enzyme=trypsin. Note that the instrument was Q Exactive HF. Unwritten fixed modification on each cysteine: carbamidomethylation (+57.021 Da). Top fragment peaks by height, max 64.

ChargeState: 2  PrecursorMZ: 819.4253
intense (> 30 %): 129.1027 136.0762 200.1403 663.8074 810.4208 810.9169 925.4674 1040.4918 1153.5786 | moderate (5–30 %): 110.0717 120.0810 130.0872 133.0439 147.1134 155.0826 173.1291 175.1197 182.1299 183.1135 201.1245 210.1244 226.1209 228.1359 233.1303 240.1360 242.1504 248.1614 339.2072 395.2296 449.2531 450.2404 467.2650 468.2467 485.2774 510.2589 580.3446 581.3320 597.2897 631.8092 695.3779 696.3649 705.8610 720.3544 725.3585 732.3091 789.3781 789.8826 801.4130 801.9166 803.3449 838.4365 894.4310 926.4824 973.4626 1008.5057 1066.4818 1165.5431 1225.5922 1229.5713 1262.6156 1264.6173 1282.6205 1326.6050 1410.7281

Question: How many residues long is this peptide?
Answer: 14 residues in total.

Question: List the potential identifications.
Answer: QVKEIN[Deamidated]SLQSDFTK (secure)

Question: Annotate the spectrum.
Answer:
y1 +K: 147.11
y2 +T: 248.16
y3 +F: 395.23
y4 +D: 510.26
y5 +S: 597.29
y6 +Q: 725.36
y7 +L: 838.44
y8 +S: 925.47
y9 +N[Deamidated]: 1040.49
y10 +I: 1153.58
y11 +E: 1282.62
y12 +K: 1410.73
y12++: 705.86
b2 +QV: 228.14
b4 +KE: 485.28
y1-H2O: 129.10
y1-NH3: 130.09
y11-H2O: 1264.62
b2-H2O: 210.12
b3-NH3: 339.21
b4-H2O: 467.27
b4-NH3: 468.25
b5-H2O: 580.34
b5-NH3: 581.33
b6-H2O: 695.38
b6-NH3: 696.36
a2: 200.14
precursor-H2O++: 810.42
precursor-NH3++: 810.92
internal SL-CO: 173.13
internal SL-H2O: 183.11
internal SL: 201.12
internal LQ: 242.15
F immonium: 120.08